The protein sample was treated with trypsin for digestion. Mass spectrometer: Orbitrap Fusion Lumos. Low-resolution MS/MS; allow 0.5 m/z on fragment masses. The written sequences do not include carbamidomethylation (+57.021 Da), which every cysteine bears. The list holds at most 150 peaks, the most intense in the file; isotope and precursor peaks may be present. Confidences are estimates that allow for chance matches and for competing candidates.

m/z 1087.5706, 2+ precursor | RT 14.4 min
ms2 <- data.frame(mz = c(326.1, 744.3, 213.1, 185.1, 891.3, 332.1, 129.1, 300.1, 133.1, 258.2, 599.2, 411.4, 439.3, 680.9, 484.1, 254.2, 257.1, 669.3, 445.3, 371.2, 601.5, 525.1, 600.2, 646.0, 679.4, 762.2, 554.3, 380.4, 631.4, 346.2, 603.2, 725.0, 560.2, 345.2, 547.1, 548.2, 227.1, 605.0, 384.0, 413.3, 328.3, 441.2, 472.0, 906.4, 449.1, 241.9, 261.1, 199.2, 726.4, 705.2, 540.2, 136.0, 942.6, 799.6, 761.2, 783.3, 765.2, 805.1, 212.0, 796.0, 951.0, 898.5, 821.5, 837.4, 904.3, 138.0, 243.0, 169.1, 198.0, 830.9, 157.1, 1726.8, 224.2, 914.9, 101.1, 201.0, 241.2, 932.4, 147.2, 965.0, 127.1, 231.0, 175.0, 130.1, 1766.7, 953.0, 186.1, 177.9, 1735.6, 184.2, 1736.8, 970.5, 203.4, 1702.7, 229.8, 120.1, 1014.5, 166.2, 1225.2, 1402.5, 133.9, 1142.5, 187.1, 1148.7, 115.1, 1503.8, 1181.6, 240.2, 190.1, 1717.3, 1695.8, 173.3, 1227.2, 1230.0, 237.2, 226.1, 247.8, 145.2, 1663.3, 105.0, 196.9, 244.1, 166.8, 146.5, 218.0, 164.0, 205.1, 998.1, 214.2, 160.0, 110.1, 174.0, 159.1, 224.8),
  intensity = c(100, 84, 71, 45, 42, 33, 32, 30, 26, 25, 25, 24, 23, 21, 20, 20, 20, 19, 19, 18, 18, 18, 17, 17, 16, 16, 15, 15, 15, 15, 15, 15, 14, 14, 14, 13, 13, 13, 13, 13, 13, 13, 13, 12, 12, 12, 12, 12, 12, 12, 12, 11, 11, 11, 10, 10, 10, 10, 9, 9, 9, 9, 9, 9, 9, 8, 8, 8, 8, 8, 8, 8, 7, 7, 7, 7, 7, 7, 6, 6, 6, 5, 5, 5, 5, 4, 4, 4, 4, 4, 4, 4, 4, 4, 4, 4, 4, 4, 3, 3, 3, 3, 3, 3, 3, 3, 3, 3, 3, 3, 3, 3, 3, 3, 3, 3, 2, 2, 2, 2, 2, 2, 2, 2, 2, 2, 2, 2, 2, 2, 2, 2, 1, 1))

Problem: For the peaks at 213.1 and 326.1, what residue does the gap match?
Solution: The peaks are 113.0 apart, matching leucine or isoleucine (L/I) with residue mass 113.1.

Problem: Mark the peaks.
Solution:
261.1: y(2) +NK
332.1: y(3) +A
445.3: y(4) +I
560.2: y(5) +D
744.3: y(7) +PS
891.3: y(8) +F
554.3: y(10)^2 +TD
1735.6: y(16)
213.1: b(2) +IV
326.1: b(3) +L
439.3: b(4) +L
129.1: y(1)-H2O
185.1: a(2)
120.1: Imm-F
1736.8: y(16) isotope

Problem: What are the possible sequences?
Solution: IVLLVDASQQTDFPSDIANK 0.99

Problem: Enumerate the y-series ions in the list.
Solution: y2, y3, y4, y5, y7, y8, y10 and y16.

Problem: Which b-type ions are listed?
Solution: b2, b3 and b4.